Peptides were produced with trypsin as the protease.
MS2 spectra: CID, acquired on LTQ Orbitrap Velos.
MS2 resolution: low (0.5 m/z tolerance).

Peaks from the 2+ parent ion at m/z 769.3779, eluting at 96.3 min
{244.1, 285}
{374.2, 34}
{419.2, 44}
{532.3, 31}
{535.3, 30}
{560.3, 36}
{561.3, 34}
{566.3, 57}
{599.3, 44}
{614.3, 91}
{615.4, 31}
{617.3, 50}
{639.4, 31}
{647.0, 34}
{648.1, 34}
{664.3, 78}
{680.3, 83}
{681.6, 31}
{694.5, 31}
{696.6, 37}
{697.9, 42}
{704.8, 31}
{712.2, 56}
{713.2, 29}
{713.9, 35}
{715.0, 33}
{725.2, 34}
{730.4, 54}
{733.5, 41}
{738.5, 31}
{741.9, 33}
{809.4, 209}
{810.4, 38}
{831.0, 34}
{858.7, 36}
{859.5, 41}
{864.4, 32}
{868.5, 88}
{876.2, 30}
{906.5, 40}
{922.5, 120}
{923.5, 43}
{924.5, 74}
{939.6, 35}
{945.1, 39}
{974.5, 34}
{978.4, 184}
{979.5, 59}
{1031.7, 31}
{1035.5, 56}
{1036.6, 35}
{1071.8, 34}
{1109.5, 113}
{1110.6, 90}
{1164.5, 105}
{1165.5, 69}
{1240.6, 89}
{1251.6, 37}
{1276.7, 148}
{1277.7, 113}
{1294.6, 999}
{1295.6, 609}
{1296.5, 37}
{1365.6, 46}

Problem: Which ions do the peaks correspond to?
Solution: 244.1 y2; 614.3 y7; 864.4 y9; 978.4 y11; 1164.5 y12; 374.2 b3; 560.3 b4; 617.3 b5; 924.5 b8; 1109.5 b11; 1294.6 b13; 599.3 b5-18; 906.5 b8-18; 1276.7 b13-18; 532.3 a4; 615.4 y7 iso1; 979.5 y11 iso1; 1110.6 b11 iso1; 1165.5 y12 iso1; 1277.7 b13-18 iso1; 1295.6 b13 iso1

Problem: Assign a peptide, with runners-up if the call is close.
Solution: LLFWGGSYGGAGQPQ
How sure: 0.99